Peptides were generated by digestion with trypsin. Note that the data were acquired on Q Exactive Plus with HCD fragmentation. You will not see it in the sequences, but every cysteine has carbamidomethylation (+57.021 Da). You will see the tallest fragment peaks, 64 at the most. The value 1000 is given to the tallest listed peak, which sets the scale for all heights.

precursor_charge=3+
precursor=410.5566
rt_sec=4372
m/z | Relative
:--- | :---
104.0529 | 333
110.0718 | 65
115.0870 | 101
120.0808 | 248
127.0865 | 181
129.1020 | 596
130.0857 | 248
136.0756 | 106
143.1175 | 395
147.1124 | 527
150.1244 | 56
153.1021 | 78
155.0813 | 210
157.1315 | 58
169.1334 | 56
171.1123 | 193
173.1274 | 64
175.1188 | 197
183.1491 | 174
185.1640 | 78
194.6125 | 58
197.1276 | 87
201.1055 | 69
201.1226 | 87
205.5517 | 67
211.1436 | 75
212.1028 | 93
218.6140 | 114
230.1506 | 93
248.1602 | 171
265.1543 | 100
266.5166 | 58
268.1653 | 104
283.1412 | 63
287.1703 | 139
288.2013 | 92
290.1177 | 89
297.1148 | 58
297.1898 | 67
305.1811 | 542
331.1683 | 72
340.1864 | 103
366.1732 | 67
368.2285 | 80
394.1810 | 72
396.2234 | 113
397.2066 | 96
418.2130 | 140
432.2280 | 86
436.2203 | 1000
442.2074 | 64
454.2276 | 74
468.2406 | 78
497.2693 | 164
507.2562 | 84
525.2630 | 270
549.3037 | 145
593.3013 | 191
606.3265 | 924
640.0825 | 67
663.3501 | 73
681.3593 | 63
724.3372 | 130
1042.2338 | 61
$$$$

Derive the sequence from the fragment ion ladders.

The neutral mass calculated from the precursor m/z 410.5566 and charge 3+ is 1228.648 Da.

y series | from C-terminus | start H2O + H+ (19.018):
y1 147.1124: +128.0946 = K
y2 248.1602: +101.0478 = T
y3 305.1811: +57.0209 = G
y4 436.2203: +131.0392 = M
y5 549.3037: +113.0834 = L/I
y6 606.3265: +57.0228 = G
Interval from the last y ion to the full peptide (MH+): 623.33 = residues not identified by this step

From a start of one proton (1.007), the b ions read from the N-terminal end:
b2 155.0813: +154.0740 = a mass that would fit G + P
b3 268.1653: +113.0840 = L/I
b4 397.2066: +129.0413 = E
b5 468.2406: +71.0340 = A
b6 525.2630: +57.0224 = G
b ion 681.3593: +156.0963 = a mass that would fit R, or G + V

Between the cleavages of b 525.2630 and y 606.3265, by the precursor mass: 99.07 = V

So far the sequence reads [154.0740]LEAGVGLMGTK, with masses in place of the unread parts. Leu and Ile weigh the same, so both are written L.

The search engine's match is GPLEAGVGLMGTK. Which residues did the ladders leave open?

The gap of 154.0740 is GP, calculated 154.074.
Calculated mass 1228.649 Da; observed 1228.648 Da.

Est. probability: 99%
Ion assignments: 104.0529 is imm(M); 127.0865 is a2; 129.1020 is y1-H2O; 130.0857 is y1-NH3; 143.1175 is int GL-CO; 147.1124 is y1; 155.0813 is b2; 171.1123 is int GL; 183.1491 is int PL-CO; 211.1436 is int PL; 218.6140 is y4 2+; 230.1506 is y2-H2O; 248.1602 is y2; 268.1653 is b3; 287.1703 is y3-H2O; 290.1177 is int MGT; 305.1811 is y3; 340.1864 is int PLE; 397.2066 is b4; 418.2130 is y4-H2O; 436.2203 is y4; 468.2406 is b5; 497.2693 is a6; 507.2562 is b6-H2O; 525.2630 is b6; 549.3037 is y5; 606.3265 is y6; 663.3501 is b8-H2O; 681.3593 is b8